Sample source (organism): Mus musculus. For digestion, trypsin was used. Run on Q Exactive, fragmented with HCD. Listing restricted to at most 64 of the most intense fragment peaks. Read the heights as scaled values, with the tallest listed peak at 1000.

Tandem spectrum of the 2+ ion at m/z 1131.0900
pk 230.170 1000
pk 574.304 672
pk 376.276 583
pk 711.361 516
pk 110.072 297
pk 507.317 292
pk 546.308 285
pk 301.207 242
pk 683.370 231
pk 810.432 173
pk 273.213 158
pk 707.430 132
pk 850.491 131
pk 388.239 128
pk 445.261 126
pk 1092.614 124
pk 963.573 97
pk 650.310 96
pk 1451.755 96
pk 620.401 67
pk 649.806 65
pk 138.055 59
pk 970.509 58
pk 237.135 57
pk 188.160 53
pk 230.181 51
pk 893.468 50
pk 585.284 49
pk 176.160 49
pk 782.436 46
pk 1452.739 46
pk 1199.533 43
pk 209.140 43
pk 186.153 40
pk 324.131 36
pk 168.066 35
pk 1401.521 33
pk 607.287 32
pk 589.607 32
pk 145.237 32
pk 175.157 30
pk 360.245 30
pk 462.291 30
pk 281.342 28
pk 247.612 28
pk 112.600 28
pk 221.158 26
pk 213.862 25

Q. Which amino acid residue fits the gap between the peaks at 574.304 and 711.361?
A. The gap amounts to 137.057; the matching residue is histidine (H) at residue mass 137.059.

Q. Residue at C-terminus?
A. Lysine (K).

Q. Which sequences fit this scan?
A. [+229.1629]-ASGEHVTEEEIE[+14.0157]SLMK[+229.1629] [90%]

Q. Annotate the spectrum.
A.
110.072  Imm-H
209.140  int. HV-CO
230.170  tag ion
237.135  int. HV
273.213  a1
301.207  b1
324.131  int. GEH
360.245  a2
376.276  y1
388.239  b2
445.261  b3
507.317  y2
546.308  a4
574.304  b4
585.284  b9 2+
620.401  y3
649.806  b10 2+
650.310  b10 2+ M+1
683.370  a5
707.430  y4
711.361  b5
782.436  a6
810.432  b6
850.491  y5
893.468  b7-H2O
963.573  y6
1092.614  y7
1451.755  y10

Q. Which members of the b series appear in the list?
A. b1, b2, b3, b4, b5, b6, b9 and b10.

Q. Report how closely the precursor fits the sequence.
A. Theory gives m/z 1131.0904; the error is then -0.4 ppm.